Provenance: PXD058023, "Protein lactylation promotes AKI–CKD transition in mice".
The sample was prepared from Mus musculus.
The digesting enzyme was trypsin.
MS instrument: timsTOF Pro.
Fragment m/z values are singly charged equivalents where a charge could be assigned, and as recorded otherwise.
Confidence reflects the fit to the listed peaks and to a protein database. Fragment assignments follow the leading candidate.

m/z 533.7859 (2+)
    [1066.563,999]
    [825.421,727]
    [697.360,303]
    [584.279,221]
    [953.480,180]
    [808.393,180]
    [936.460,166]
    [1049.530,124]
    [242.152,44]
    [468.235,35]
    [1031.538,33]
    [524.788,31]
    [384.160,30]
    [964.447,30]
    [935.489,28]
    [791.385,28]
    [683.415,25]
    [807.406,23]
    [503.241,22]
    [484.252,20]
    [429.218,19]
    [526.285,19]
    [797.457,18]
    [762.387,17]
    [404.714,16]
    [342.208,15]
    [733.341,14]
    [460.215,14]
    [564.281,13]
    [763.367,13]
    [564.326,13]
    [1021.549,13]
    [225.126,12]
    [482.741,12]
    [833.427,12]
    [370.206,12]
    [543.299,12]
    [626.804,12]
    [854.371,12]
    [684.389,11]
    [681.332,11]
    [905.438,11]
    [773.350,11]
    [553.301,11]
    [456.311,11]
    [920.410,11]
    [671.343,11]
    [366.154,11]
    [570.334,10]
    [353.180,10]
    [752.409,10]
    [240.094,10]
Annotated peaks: 384.16: y3+, 584.28: y4+, 697.36: y5+, 825.42: y6+, 953.48: y7+, 242.15: b2+, 370.21: b3+, 683.42: b5+, 342.21: b5++, 797.46: b6+, 366.15: y3-H2O+, 808.39: y6-NH3+, 936.46: y7-NH3+, 225.13: b2-NH3+, 353.18: b3-NH3+, 524.79: p-H2O++, 1066.56: p+
Best candidate: IQQLK(+72.02)NNH
How sure: very likely
Formula: C45H75N15O15
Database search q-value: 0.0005
Taxon: Mus musculus
Measured neutral mass: 1065.557 Da